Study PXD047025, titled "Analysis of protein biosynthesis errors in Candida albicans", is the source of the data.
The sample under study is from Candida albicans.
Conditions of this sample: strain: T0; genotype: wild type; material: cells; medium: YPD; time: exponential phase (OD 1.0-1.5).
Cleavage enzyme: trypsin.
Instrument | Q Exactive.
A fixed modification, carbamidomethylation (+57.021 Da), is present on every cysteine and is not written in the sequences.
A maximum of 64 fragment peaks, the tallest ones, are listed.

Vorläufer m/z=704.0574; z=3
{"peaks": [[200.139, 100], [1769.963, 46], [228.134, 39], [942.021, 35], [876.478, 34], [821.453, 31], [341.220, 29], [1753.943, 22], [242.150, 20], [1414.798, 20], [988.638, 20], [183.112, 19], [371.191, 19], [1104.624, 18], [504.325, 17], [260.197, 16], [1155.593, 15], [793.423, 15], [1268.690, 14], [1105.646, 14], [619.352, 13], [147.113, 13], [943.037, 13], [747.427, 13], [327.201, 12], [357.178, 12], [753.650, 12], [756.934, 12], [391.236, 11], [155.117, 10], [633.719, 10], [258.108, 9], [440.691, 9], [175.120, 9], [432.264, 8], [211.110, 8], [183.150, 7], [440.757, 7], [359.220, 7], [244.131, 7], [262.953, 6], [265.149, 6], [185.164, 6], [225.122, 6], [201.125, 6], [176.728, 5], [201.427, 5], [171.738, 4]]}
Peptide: NLLQEVYFDKLKDIMLK (confidence 0.99)
Chemical formula: C98H160N22O27S | Explained intensity: 62% | Bond coverage: 10 of 16 | Protein's organism: Candida albicans
Ion assignments: y1 = 147.11, a2 = 200.14, b2-NH3 = 211.11, b2 = 228.13, internal LQ = 242.15, internal DK = 244.13, internal QE = 258.11, y2 = 260.20, b3 = 341.22, internal QEV = 357.18, internal LQE = 371.19, y3 = 391.24, y4 = 504.33, y5 = 619.35, y12 2+ = 756.93, y13 2+ = 821.45, y14-H2O 2+ = 876.48, y15 2+ = 942.02, y8 = 988.64, y14 = 1769.96